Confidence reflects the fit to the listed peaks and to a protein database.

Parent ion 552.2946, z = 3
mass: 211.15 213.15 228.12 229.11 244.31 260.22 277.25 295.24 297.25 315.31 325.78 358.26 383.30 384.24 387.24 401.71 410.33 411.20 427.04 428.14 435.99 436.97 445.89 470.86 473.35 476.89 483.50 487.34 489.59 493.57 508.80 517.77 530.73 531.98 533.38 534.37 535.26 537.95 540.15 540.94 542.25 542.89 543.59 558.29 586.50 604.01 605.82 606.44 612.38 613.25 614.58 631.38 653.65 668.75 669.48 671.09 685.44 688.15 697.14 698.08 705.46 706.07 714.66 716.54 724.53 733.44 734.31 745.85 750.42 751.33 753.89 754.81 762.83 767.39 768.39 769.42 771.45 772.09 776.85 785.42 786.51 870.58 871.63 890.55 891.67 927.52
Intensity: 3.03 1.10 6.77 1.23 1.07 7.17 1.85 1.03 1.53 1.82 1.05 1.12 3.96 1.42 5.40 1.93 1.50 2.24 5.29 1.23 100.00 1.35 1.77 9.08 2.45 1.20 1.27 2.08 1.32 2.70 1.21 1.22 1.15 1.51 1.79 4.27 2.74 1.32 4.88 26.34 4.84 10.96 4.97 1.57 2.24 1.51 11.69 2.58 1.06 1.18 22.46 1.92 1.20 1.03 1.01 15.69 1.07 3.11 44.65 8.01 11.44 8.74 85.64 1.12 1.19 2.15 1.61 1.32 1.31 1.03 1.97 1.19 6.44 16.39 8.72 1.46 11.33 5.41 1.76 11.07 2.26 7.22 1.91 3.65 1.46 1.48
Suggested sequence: LNSLQNDPGNDVKLK
Probability: 99%
Mods: none; Calculated monoisotopic mass: 1653.8686 Da; Error: -4.0 ppm; Cleavages seen: 9 of 14; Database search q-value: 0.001; Order taken from the database: Q5-N6, G9-D11, V12-K13, L14-K15
Annotation:
y2 260.22
y4 487.34
y7^2+ 387.24
y8 870.58
y8^2+ 435.99
y9^2+ 493.57
y11^2+ 614.58
y12^2+ 671.09
y13^2+ 714.66
y14^2+ 771.45
b2 228.12
b7 785.42
y13-H2O^2+ 705.46
b2-NH3 211.15
b4-NH3 411.20
b7-H2O 767.39
b7-H2O M+1 768.39
b7 M+1 786.51
y8 M+1 871.63

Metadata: Species: Magallana gigas. Sample conditions: material: gill mitochondria. Proteolysis: trypsin. Fragmentation by CID. Fragment m/z values are accurate only to about 0.5.